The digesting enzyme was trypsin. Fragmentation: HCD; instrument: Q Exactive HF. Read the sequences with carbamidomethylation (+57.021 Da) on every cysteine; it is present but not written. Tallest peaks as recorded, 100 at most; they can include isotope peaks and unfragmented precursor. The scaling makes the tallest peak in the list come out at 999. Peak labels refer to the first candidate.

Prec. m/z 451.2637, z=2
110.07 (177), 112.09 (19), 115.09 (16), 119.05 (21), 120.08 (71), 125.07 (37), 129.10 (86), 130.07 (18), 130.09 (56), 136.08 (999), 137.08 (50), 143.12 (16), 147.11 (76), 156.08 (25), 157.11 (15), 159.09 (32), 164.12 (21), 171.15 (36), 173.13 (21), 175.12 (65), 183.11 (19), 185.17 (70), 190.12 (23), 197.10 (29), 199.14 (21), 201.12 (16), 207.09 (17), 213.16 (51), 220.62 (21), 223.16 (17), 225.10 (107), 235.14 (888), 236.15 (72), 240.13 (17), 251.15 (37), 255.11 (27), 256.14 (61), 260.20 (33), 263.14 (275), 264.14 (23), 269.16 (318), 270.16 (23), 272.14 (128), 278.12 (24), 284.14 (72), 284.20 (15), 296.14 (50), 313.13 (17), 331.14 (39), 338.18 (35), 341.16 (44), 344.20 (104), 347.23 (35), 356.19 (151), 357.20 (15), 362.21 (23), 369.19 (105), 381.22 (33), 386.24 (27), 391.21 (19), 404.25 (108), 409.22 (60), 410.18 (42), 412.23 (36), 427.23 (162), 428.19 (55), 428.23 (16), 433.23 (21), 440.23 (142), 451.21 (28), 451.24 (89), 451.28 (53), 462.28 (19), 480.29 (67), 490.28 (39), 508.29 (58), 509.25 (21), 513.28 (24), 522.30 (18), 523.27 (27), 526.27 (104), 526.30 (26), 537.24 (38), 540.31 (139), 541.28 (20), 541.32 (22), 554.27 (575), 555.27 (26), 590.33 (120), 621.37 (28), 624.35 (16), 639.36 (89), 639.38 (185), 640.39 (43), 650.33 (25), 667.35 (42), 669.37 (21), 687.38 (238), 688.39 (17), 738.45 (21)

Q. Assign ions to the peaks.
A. 136.08 imm. Y, 235.14 a(2), 269.16 y(2), 263.14 b(2), 639.38 y(6), 110.07 imm. H, 427.23 y(4), 356.19 y(3), 540.31 y(5), 225.10 int SH, 344.20 b(3)-18, 236.15 a(2) iso1, 185.17 int VL-28, 409.22 y(4)-18, 213.16 int VL, 137.08 imm. Y iso1, 296.14 int ASH, 640.39 y(6) iso1, 251.15 y(2)-18, 171.15 int VV-28, 338.18 y(3)-18, 197.10 int SH-28, 621.37 y(6)-18, 278.12 int ASH-18, 270.16 y(2) iso1, 362.21 b(3), 264.14 b(2) iso1, 541.32 y(5) iso1, 738.45 y(7), 199.14 int VV, 522.30 y(5)-18, 207.09 int SH-18, 428.23 y(4) iso1, 357.20 y(3) iso1, 284.20 int VLA

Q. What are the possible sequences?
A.
  YVVLASHL (99%)

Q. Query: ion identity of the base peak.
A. Ion imm. Y is the peak at m/z 136.08: the immonium ion of tyrosine.

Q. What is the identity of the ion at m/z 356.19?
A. At m/z 356.19: y(3), corresponding to the last 3 residues (SHL), charge 1+.

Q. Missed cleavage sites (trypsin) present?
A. Zero.